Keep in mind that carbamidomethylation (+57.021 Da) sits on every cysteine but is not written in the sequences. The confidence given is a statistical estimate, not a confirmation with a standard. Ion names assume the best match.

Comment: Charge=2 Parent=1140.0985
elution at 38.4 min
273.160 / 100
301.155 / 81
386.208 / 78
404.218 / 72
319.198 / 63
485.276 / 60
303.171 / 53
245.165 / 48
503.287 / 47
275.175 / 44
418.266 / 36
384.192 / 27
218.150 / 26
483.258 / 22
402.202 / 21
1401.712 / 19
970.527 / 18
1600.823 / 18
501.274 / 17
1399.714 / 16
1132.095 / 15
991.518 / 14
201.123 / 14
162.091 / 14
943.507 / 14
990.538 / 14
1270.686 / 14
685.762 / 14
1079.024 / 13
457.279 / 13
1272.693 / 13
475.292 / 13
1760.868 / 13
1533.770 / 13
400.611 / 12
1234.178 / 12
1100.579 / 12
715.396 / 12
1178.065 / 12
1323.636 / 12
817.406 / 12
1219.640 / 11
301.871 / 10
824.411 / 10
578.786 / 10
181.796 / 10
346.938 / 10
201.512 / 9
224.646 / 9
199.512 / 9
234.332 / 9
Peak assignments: y2 (218.150), y3 (319.198), y4 (418.266), b2 (303.171), b3 (404.218), b4 (503.287), b11 (1272.693), y2-NH3 (201.123), y7-CH4SO (715.396), y9-CH4SO (943.507), b3-H2O (386.208), b4-H2O (485.276), a2 (275.175), a4 (475.292)
Candidates, best first:
#1 [Delta:H(2)C(2)]-LYTVINNSNKVEVM[Oxidation]DVVTAK (confidence 40%)
Precursor neutral mass: 2278.182 Da

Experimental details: The sample was obtained from Flavobacterium johnsoniae UW101. The sample: strain: UW101; extract: SDS-PAGE gel bands, trypsin digest. Cleaved with trypsin. The mass spectrometer was Orbitrap Fusion Lumos.